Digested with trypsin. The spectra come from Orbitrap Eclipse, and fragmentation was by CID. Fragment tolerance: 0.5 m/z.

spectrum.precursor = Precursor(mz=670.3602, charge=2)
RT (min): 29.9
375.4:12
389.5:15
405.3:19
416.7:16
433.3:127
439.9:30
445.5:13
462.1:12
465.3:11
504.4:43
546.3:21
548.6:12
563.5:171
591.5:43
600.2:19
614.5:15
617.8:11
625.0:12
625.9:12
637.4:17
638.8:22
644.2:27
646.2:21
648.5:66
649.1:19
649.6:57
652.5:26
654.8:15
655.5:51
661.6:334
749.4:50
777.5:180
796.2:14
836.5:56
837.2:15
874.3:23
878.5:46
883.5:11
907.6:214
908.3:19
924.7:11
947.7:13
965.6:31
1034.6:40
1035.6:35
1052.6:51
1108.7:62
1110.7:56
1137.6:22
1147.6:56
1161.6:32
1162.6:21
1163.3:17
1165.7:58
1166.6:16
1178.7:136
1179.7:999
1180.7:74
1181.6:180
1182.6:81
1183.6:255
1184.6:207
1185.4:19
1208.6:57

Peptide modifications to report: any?
Yes; a TMTpro tag on the N-terminus.

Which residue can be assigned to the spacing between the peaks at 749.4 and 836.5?
The peaks are 87.1 apart, matching serine (S) with residue mass 87.0.

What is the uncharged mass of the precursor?
1338.706 Da [(m/z − 1.00728) × 2].

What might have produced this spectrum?
(+304.21)-QASGETSSLR (near certain, 99%)

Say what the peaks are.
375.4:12 none
389.5:15 none
405.3:19 none
416.7:16 none
433.3:127 b1
439.9:30 none
445.5:13 none
462.1:12 none
465.3:11 none
504.4:43 b2
546.3:21 y5-NH3
548.6:12 none
563.5:171 y5 or a3
591.5:43 b3
600.2:19 none
614.5:15 none
617.8:11 none
625.0:12 none
625.9:12 none
637.4:17 none
638.8:22 none
644.2:27 none
646.2:21 none
648.5:66 b4
649.1:19 none
649.6:57 none
652.5:26 none
654.8:15 none
655.5:51 none
661.6:334 prec-H2O 2+
749.4:50 y7
777.5:180 b5
796.2:14 none
836.5:56 y8
837.2:15 none
874.3:23 none
878.5:46 b6
883.5:11 none
907.6:214 y9
908.3:19 none
924.7:11 none
947.7:13 none
965.6:31 b7
1034.6:40 b8-H2O
1035.6:35 none
1052.6:51 b8
1108.7:62 none
1110.7:56 none
1137.6:22 a9
1147.6:56 b9-H2O
1161.6:32 none
1162.6:21 none
1163.3:17 none
1165.7:58 b9
1166.6:16 b9 13C
1178.7:136 none
1179.7:999 none
1180.7:74 none
1181.6:180 none
1182.6:81 none
1183.6:255 none
1184.6:207 none
1185.4:19 none
1208.6:57 none